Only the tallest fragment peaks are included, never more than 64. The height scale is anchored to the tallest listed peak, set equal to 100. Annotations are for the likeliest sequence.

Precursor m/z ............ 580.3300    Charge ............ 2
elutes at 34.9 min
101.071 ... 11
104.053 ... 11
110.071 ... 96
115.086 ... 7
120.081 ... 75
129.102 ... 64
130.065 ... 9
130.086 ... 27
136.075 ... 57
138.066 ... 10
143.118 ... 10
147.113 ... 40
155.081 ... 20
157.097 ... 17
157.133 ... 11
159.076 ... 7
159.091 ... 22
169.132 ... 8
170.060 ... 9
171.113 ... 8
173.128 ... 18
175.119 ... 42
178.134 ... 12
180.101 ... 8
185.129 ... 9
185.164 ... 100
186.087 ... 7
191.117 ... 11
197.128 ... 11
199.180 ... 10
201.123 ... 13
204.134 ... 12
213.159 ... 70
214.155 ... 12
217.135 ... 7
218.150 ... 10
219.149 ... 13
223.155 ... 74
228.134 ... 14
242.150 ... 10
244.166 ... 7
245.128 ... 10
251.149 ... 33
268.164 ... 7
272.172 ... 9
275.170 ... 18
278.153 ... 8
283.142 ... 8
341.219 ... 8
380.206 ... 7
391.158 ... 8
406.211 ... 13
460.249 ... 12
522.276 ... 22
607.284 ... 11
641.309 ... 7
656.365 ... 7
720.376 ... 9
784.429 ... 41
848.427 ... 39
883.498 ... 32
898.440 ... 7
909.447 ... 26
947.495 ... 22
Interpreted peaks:
- y1, 175.119
- y4, 460.249
- y5, 607.284
- y8, 848.427
- y9, 947.495
- b2, 213.159
- y8-CH4SO, 784.429
- y9-CH4SO, 883.498
- y10-NH3(2+), 522.276
- a2, 185.164
- int(VGA), 228.134
- int(GAL), 242.150
- int(LVGA), 341.219
- immonium M, 104.053
Possible sequences:
1. VLVGALM[+15.9949]AVDR, 0.99
Mods: oxidation on M7
Chemical formula: C50H90N14O15S
Calculated monoisotopic mass: 1158.6431 Da
Explained intensity: 32%
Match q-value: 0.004
Protein: Sm protein B (PCOR1329_LOCUS43777, A0ABN9TZ84)
Position in protein: 28-38
Stretches of unproven order: V1-L2, G4-L6, A8-D10

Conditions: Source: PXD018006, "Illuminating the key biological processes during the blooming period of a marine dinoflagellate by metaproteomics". organism=Prorocentrum donghaiense. Recorded for this sample: material: cells (field phytoplankton); setting: coastal sea, dinoflagellate bloom area; extract: tryptic peptides, high-pH reversed-phase fraction. Protease for the digest: trypsin. Instrument and fragmentation method: Q Exactive HF, HCD.